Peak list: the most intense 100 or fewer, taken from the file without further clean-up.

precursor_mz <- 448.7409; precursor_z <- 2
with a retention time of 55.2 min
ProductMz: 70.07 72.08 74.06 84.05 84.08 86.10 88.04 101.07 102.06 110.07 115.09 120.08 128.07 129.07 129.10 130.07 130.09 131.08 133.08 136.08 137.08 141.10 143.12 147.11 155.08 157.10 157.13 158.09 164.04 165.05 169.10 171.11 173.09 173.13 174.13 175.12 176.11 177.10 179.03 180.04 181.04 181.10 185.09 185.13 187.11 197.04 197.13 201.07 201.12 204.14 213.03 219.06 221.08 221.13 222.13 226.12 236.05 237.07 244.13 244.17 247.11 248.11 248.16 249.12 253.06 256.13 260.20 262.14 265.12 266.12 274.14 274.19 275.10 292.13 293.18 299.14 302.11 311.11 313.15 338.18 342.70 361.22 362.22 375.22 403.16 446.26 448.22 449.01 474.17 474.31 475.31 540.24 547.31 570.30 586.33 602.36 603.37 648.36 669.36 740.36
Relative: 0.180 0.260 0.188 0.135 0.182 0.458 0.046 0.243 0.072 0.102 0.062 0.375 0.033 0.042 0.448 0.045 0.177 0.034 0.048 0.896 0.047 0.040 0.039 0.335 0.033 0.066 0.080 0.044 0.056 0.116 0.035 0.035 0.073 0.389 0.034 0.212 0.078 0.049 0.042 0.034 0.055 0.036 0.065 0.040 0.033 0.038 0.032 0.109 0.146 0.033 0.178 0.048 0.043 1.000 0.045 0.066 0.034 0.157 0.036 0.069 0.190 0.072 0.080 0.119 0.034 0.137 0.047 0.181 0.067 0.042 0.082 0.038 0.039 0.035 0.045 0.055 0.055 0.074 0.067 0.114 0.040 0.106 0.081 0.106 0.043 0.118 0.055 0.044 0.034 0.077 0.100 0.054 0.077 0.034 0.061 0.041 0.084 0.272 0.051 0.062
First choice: TFTTALDK 99%
Modifications: none | Formula: C40H65N9O14 | Theoretical neutral mass: 895.4651 Da | Backbone bonds with an ion: 6 of 7 | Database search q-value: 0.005 | Organism: Caenorhabditis elegans | Observed mass: 895.467 Da | Order not fixed by the main ion series: T1-F2
Peak identities: 221.13 is a2, 86.10 is imm. L/I, 129.10 is y1-H2O, 120.08 is imm. F, 147.11 is y1, 648.36 is y6, 74.06 is a1, 84.08 is imm. K-NH3, 262.14 is y2, 130.09 is y1-NH3, 249.12 is b2, 446.26 is y4, 375.22 is y3, 547.31 is y5, 88.04 is imm. D, 222.13 is a2+i, 244.13 is y2-H2O

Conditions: Species in the dataset: Caenorhabditis elegans and Homo sapiens. Proteolysis: trypsin. The instrument in this experiment was Q Exactive HF; ions were fragmented by HCD.